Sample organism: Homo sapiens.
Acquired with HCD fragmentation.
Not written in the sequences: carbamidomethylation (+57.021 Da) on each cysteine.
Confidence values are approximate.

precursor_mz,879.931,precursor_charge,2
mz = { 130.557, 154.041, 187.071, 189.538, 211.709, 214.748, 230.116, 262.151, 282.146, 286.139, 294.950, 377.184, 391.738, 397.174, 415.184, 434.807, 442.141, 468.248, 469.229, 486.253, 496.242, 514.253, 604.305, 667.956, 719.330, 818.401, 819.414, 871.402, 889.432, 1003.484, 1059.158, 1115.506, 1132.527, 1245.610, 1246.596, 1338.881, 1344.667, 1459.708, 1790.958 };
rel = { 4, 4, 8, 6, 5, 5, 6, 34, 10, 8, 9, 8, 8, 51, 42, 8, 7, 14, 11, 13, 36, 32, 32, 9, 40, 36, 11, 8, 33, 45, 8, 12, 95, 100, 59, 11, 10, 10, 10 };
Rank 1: EGLDVIENAVDNLDSR
P(correct): 0.99
Runners-up: none in contention
Modified residues: none; Elemental formula: C72H119N21O30; Calculated mass: 1757.8432 Da; Taxon: Homo sapiens; Measured neutral mass: 1757.847 Da; Residues the ladder does not order: E1-G2, N12-L13, S15-R16
Marked peaks: 187.071: b2, 262.151: y2, 282.146: b3-H2O, 286.139: GLD internal, 377.184: y3, 397.174: b4-H2O, 415.184: b4, 486.253: a5, 496.242: b5-H2O, 514.253: b5, 604.305: y5, 719.330: y6, 818.401: y7, 889.432: y8, 1003.484: y9, 1115.506: y10-NH3, 1132.527: y10, 1245.610: y11, 1344.667: y12, 1459.708: y13